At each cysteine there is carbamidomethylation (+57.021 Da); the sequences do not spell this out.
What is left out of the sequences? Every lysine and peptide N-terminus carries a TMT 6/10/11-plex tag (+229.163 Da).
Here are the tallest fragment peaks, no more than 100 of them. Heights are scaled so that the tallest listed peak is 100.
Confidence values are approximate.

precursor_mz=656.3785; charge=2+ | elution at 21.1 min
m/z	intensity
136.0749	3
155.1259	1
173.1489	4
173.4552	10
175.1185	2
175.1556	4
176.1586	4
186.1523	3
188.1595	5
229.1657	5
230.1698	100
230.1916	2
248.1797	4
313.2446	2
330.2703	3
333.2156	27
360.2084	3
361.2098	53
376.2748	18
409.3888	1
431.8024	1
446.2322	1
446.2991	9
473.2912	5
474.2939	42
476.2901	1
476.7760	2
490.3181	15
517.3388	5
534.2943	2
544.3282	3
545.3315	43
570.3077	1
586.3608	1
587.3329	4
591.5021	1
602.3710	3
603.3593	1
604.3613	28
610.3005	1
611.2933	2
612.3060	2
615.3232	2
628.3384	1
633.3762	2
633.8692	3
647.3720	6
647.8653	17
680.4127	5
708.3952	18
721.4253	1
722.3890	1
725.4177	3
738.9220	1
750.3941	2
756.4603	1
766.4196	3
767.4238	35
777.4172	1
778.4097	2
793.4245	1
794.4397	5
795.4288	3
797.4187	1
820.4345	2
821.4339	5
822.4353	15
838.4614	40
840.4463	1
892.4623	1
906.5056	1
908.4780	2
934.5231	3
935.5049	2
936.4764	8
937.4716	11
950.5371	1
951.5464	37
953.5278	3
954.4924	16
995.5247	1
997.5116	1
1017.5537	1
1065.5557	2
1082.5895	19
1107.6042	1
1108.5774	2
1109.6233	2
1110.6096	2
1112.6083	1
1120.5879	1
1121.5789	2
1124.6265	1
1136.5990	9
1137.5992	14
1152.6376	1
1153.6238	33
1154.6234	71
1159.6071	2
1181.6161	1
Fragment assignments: {"136.0749": "imm(Y)", "230.1698": "intact tag", "333.2156": "a1", "361.2098": "b1", "376.2748": "y1", "446.2991": "a2", "473.2912": "y2-NH3", "474.2939": "b2", "490.3181": "y2", "517.3388": "a3", "545.3315": "b3", "587.3329": "y3-NH3", "604.3613": "y3", "647.3720": "precursor-H2O 2+", "647.8653": "precursor-NH3 2+", "708.3952": "b4", "750.3941": "y4-NH3", "767.4238": "y4", "794.4397": "a5", "821.4339": "y5-NH3", "822.4353": "b5", "838.4614": "y5", "934.5231": "y6-NH3", "936.4764": "b6", "951.5464": "y6"}
Top candidate: MLAYNNK, probability 99%
Modifications: only the fixed ones
Calculated monoisotopic mass: 1310.7422 Da
Error: +0.2 ppm
Intensity explained: 63%
Bond coverage: 6 of 6
Order not fixed by the main ion series: none

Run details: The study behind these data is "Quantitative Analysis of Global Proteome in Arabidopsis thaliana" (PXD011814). Organism: Arabidopsis thaliana. Sample conditions: material: seedling. Peptides were produced with trypsin as the protease. Run on Q Exactive, fragmented with HCD.